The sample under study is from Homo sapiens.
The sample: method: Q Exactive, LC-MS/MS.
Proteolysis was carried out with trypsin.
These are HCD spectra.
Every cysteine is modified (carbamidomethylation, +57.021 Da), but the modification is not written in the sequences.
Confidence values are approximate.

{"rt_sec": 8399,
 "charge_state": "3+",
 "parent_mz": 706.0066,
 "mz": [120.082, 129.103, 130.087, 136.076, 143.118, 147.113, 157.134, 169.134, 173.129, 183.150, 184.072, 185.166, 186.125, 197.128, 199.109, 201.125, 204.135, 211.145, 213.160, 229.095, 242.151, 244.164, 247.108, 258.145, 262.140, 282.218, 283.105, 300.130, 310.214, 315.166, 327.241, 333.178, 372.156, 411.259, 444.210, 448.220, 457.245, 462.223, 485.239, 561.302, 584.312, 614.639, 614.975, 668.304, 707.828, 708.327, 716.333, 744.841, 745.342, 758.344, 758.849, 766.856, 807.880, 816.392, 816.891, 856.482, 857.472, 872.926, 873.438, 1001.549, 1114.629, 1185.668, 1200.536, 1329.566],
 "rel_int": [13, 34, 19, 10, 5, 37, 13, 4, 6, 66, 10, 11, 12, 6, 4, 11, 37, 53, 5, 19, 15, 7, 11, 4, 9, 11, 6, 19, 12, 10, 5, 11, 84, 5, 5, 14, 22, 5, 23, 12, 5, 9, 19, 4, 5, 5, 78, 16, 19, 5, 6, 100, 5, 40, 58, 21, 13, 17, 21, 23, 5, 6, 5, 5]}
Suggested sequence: (-17.03)-QYPLVTPNEERNVMEEGK
Certainty: 0.90
PTMs: cyclisation to pyroglutamate on the N-terminus
Formula: C91H142N24O32S
Theoretical neutral mass: 2114.9943 Da
Bonds covered: 9 of 17
From protein: Coatomer subunit beta' (COPB2, P35606)
Taxon: Homo sapiens
Observed mass: 2114.998 Da
Residues whose order the peaks leave open: Q1-Y2, P7-M14
Identified fragments:
766.856 → y13(2+)
372.156 → b3
716.333 → y12(2+)
183.150 → internal-PL-CO
816.891 → y14(2+) M+1
211.145 → internal-PL
816.392 → y14(2+)
147.113 → y1
204.135 → y2
129.103 → y1-H2O
485.239 → b4
457.245 → a4
130.087 → y1-NH3
614.975 → y16(3+) M+1
872.926 → y15(2+)
310.214 → internal-PLV
186.125 → y2-H2O
247.108 → a2
333.178 → y3
185.166 → internal-LV-CO
201.125 → internal-VT
315.166 → y3-H2O
136.076 → Imm-Y
614.639 → y16(3+)
758.849 → y13-NH3(2+) M+1
173.129 → internal-VT-CO
807.880 → y14-NH3(2+)
213.160 → internal-LV
462.223 → y4
411.259 → internal-PLVT
584.312 → b5
444.210 → y4-H2O
758.344 → y13-NH3(2+)
199.109 → internal-TP